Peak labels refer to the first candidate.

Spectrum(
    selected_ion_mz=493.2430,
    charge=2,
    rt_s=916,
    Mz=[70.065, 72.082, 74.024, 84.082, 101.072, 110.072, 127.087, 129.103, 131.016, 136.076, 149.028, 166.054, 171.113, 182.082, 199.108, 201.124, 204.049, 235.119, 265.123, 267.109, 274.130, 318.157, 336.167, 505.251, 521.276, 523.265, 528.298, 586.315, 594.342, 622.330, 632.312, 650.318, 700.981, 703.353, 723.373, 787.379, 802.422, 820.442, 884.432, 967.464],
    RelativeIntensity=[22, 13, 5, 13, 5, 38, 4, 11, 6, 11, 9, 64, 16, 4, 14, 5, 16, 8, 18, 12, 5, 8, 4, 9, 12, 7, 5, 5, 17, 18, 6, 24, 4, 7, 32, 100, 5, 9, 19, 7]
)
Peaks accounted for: 787.379 -> y6, 166.054 -> y1, 110.072 -> imm H, 650.318 -> y5, 70.065 -> imm P, 884.432 -> y7, 265.123 -> y2, 171.113 -> a2, 199.108 -> b2, 84.082 -> imm K-NH3, 72.082 -> imm V, 521.276 -> y4, 267.109 -> int HE, 318.157 -> b3-H2O, 235.119 -> int PH, 703.353 -> b6-H2O, 523.265 -> int HEKQ, 632.312 -> y5-H2O, 802.422 -> b7-H2O, 201.124 -> y2-CH4SO, 101.072 -> imm Q, 336.167 -> b3
Possible peptides:
1. TPHEKQVM[Oxidation] [99%]
Elemental formula: C41H68N12O14S | Mass error: +1.6 ppm | Backbone bonds with an ion: 6 of 7 | Protein: Spliceosome RNA helicase DDX39B (DDX39B, Q13838) | Protein positions: 218-225 | Observed mass: 984.471 Da

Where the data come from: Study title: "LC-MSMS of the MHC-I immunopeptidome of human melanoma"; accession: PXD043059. Sample origin: Homo sapiens. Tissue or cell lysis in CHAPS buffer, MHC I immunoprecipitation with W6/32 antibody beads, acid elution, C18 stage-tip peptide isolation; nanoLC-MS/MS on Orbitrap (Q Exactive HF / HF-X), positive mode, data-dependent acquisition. The sample: extract: MHC class I immunoprecipitated peptides. The peptides were not produced by a protease digestion step.